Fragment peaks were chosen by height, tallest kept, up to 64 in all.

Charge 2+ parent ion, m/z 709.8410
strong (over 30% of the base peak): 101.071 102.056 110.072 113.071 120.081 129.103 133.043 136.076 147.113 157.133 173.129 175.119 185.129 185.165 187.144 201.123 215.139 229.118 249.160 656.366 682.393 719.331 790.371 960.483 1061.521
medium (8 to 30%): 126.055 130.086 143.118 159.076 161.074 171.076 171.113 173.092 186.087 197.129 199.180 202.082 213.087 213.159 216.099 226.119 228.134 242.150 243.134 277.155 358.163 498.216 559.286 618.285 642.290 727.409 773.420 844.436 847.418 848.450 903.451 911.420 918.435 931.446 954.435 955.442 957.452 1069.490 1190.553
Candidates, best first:
#1 DLETGIATENAER, toss-up, 50%
#2 DLETGLATENAER, toss-up, 50%
These differ only by I and L, which have the same mass.
Observed mass: 1417.667 Da
Annotated peaks (best match): a2 (201.123) | y7 (790.371) | y1 (175.119) | b2 (229.118) | y9 (960.483) | y10 (1061.521) | y6 (719.331) | immonium E (102.056) | internal-GIA (242.150) | y8 (903.451) | b3 (358.163) | b5-H2O (498.216) | y5 (618.285) | y11 (1190.553)

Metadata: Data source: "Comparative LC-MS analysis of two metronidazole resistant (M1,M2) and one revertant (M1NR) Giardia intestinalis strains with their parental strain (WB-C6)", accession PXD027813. The specimen is from Giardia lamblia ATCC 50803. The protease here was trypsin. The spectra come from Q Exactive Plus, and fragmentation was by HCD.